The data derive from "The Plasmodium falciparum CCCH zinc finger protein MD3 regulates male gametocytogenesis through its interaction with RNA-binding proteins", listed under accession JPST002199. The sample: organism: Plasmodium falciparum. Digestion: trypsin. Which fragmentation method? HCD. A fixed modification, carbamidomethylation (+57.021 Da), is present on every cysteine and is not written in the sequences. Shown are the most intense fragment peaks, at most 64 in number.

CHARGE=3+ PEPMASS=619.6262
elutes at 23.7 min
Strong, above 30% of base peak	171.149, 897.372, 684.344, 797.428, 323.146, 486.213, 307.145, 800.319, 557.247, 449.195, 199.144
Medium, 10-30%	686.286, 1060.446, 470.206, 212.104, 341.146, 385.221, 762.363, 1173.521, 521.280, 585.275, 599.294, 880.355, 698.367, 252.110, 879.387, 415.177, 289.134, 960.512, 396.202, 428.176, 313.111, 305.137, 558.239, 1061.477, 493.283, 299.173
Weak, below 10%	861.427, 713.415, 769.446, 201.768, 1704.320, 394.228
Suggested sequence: VVANHYIYPNESYCK
Certainty: 99%
Molecular formula: C84H121N21O25S
Precursor mass error: +0.2 ppm
Explained intensity: 73%
Cleavages seen: 11 of 14
Interpreted peaks: 307.15: y2 | 470.21: y3 | 557.25: y4 | 686.29: y5 | 800.32: y6 | 897.37: y7 | 449.20: y7^2+ | 1060.45: y8 | 1173.52: y9 | 879.39: y14^2+ | 199.14: b2 | 521.28: b5 | 684.34: b6 | 797.43: b7 | 960.51: b8 | 289.13: y2-H2O | 880.36: y7-NH3 | 171.15: a2 | 212.10: int(PN) | 252.11: int(NH) | 323.15: int(ANH) | 341.15: int(PNE) | 428.18: int(PNES)